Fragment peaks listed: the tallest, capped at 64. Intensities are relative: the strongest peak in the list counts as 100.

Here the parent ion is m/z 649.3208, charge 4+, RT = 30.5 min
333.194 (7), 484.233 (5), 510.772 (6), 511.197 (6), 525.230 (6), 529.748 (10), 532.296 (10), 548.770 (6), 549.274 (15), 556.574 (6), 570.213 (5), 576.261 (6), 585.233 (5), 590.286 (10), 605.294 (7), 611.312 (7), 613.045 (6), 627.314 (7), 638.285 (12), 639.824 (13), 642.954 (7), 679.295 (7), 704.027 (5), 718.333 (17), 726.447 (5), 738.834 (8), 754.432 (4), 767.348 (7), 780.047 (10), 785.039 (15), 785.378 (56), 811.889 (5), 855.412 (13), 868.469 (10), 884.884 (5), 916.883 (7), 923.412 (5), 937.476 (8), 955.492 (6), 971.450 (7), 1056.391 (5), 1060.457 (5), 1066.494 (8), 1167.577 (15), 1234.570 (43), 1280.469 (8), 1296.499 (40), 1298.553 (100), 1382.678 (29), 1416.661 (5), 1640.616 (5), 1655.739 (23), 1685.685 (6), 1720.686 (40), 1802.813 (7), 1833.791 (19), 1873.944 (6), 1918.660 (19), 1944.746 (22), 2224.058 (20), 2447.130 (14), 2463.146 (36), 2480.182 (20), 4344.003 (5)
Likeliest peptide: LQQDRLNSEQSQALQHQQETGR [99%]
PTMs: none; Elemental formula: C104H172N38O40; Source protein: Envoplakin (EVPL, Q92817); Position in protein: 64-85; Order taken from the database: L1-Q2, Q3-D4, R5-L6, E9-Q10, S11-Q12, L14-Q15, H16-Q17, Q18-E19, T20-R22
Peaks accounted for: 333.194 [y3], 548.770 [y9^2], 590.286 [y5], 639.824 [y11-17^2], 704.027 [y18^3], 754.432 [b6], 785.039 [y20^3], 811.889 [y14-17^2], 855.412 [y7], 868.469 [b7], 937.476 [b8-18], 955.492 [b8], 1167.577 [y10], 1382.678 [y12], 2463.146 [y21-18]

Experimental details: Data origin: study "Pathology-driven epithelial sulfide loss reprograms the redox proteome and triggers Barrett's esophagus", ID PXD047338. Species of origin: Homo sapiens. Recorded for this sample: material: esophageal biopsy. Peptides were generated by digestion with trypsin. Acquired on timsTOF Pro 2.